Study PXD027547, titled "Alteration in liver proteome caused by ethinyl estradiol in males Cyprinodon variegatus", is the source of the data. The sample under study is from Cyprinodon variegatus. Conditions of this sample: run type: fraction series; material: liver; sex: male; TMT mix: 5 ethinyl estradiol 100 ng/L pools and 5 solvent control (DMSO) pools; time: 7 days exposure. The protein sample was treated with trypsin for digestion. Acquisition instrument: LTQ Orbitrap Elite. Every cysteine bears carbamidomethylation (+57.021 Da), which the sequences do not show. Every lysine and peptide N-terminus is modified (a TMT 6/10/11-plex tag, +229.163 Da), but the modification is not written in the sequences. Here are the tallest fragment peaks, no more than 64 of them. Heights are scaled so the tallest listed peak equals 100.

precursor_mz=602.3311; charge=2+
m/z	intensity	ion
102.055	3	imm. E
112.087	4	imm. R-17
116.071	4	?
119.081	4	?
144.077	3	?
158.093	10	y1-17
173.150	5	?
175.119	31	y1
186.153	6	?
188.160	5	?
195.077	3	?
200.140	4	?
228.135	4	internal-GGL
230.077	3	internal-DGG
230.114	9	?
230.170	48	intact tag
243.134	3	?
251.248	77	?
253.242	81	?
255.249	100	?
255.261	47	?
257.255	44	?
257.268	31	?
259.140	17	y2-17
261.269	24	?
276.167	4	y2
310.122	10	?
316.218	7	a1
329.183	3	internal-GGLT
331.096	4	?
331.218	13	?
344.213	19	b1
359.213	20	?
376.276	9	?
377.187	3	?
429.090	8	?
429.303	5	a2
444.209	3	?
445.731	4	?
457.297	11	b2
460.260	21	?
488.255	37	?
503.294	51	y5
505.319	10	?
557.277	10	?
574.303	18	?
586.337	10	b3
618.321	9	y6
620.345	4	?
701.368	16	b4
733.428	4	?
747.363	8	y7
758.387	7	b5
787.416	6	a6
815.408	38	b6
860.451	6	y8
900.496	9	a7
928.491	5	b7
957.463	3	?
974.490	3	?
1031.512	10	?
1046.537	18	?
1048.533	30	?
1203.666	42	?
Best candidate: NLEDGGLTR
P(correct): 99%
Mods: only the fixed ones
Chemical formula: C47[13C]4H87N14[15N]O18
Calculated monoisotopic mass: 1202.6458 Da
Error: +1.5 ppm
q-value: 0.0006
Order not shown by the fragments: none